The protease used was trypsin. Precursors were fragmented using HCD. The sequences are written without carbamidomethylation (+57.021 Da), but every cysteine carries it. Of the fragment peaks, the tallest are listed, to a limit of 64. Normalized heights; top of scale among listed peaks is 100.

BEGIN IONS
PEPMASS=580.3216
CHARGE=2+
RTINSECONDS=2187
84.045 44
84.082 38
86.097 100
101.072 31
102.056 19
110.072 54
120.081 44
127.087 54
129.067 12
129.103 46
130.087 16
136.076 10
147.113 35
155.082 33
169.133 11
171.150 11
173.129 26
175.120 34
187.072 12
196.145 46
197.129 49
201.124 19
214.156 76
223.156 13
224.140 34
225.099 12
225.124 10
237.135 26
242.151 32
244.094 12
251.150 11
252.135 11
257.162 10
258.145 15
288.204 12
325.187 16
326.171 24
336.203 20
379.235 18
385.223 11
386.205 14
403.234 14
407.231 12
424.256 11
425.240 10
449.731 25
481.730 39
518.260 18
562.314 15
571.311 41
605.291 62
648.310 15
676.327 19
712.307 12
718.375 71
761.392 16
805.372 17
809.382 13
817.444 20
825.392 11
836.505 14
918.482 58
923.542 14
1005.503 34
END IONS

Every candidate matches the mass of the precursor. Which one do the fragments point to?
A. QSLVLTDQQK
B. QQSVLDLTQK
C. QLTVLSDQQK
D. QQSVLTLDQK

C

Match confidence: 99%
Labelled peaks: y1 +K at 147.113, y3 +QQ at 403.234, y4 +D at 518.260, y5 +S at 605.291, y6 +L at 718.375, y7 +V at 817.444, b2 +QL at 242.151, y1-H2O at 129.103, y1-NH3 at 130.087, y2-H2O at 257.162, y2-NH3 at 258.145, y3-H2O at 385.223, y3-NH3 at 386.205, b2-H2O at 224.140, b2-NH3 at 225.124, b3-H2O at 325.187, b3-NH3 at 326.171, b4-H2O at 424.256, b4-NH3 at 425.240, a1 at 101.072, a2 at 214.156, parent-H2O^2 at 571.311, internal TV-CO at 173.129, internal TV at 201.124, internal DQ at 244.094, Q-NH3 immonium at 84.045, K-NH3 immonium at 84.082, L/I immonium at 86.097